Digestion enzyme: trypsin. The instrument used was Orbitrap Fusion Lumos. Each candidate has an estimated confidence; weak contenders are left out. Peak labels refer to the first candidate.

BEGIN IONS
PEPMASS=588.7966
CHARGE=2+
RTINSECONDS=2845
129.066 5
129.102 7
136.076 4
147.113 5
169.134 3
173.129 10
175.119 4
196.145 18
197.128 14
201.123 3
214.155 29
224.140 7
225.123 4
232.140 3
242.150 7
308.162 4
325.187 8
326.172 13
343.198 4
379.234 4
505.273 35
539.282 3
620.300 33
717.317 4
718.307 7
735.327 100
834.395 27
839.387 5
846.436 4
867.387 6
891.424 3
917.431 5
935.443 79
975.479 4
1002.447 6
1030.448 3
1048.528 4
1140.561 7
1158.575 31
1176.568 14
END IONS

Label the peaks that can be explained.
175.119 = y(1), 232.140 = y(2), 505.273 = y(5), 620.300 = y(6), 735.327 = y(7), 834.395 = y(8), 935.443 = y(9), 1048.528 = y(10), 242.150 = b(2), 343.198 = b(3), 717.317 = y(7)-H2O, 718.307 = y(7)-NH3, 917.431 = y(9)-H2O, 224.140 = b(2)-H2O, 225.123 = b(2)-NH3, 325.187 = b(3)-H2O, 326.172 = b(3)-NH3, 539.282 = b(5)-H2O, 214.155 = a(2), 173.129 = internal-TV-CO, 201.123 = internal-TV

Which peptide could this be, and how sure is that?
QITVN(deam)DSSVGR
Chance of being right: 99%

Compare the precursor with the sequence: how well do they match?
The calculated value is m/z 588.7964, and the resulting error is +0.4 ppm.